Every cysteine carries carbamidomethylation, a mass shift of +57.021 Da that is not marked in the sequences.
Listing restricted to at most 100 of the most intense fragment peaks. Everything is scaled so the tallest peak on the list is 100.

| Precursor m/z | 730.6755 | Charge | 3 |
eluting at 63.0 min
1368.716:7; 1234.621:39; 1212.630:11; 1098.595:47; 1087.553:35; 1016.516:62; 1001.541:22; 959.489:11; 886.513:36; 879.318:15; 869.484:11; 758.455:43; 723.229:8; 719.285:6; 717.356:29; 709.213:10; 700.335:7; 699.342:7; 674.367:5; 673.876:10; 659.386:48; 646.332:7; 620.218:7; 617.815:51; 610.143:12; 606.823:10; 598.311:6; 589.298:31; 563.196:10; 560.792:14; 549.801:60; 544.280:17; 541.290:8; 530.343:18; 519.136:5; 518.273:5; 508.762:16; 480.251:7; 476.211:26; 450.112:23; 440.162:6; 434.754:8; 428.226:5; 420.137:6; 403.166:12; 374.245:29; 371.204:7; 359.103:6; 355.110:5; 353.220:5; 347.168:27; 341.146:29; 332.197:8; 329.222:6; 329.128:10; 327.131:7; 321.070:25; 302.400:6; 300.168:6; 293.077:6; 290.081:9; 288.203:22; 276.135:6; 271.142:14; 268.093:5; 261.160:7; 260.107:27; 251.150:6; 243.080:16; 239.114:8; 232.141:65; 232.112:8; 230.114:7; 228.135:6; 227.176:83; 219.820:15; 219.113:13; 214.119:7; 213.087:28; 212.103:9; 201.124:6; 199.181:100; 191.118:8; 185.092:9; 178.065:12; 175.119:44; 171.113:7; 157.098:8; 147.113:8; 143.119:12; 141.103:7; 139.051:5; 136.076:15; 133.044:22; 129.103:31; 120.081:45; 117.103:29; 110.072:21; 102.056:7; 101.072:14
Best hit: VCCCELGVNPDQVEK[GG]IR
Conf.: 0.99
PTMs: a diglycine remnant of ubiquitin on K15; Precursor mass error: +0.9 ppm; Matched intensity: 35%; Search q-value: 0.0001; From protein: Ankyrin repeat domain-containing protein 40 (ANKRD40, Q6AI12); Location: 295-311; Neutral mass: 2189.005 Da; Stretches of unproven order: V1-C2, C4-E5
Fragment ions: 101.072 imm Q | 102.056 imm E | 133.044 imm C(cam) | 175.119 y1 | 232.112 a2 | 260.107 b2 | 271.142 int GVN | 288.203 y2 | 327.131 int NPD | 341.146 int PDQ | 403.166 int CEL | 420.137 b3 | 434.754 y6-H2O^2+ | 450.112 int CCE | 530.343 y3 | 541.290 y8-NH3^2+ | 549.801 y8^2+ | 563.196 int CCEL | 598.311 y9-NH3^2+ | 606.823 y9^2+ | 610.143 int CCCE | 659.386 y4 | 709.213 b5 | 758.455 y5 | 869.484 y6-NH3 | 879.318 b7 | 886.513 y6 | 1001.541 y7 | 1098.595 y8 | 1212.630 y9 | 1368.716 y11

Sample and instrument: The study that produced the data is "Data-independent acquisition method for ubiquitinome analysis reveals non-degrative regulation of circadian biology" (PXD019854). The sample was sourced from Homo sapiens. The sample: strain: U2OS; material: cells; treatment: MG132 (proteasome inhibitor); dose: 10 µM; time: 4 h; medium: DMEM with 10% fetal bovine serum; extract: diGly (K-ε-GG) antibody enrichment; fraction: pool P1. The protein sample was treated with trypsin for digestion. Acquisition: HCD on Q Exactive.